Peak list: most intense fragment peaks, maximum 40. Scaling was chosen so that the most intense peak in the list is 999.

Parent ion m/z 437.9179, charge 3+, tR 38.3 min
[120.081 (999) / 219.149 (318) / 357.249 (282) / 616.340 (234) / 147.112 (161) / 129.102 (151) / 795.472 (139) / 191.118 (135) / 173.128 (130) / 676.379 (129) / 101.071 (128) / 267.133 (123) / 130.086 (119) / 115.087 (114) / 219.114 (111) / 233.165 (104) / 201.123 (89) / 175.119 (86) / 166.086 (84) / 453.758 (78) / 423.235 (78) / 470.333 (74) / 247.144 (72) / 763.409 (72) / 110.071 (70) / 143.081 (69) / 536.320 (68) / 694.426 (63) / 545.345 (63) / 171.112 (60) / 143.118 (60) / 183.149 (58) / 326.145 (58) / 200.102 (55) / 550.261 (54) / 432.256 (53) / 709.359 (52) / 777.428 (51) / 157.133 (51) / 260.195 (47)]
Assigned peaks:
mz,ion
147.11,y1
260.20,y2
357.25,y3
470.33,y4
694.43,y6
795.47,y7
247.14,b2
129.10,y1-H2O
130.09,y1-NH3
453.76,y8-NH3^2+
219.15,a2
115.09,internal AA-CO
143.08,internal AA
191.12,internal FA-CO
200.10,internal AQ
219.11,internal FA
326.15,internal TSH
101.07,Imm-Q
110.07,Imm-H
120.08,Imm-F
Peptide candidates:
* VFAAQTSHLPLK [99%]
Elemental formula: C61H98N16O16
Precursor error: -2.1 ppm
Share of listed intensity explained: 66%
Backbone bonds with an ion: 7 of 11
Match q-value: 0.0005
Observed mass: 1310.732 Da

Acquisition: The proteins underwent trypsin digestion. Instrument of acquisition: Q Exactive.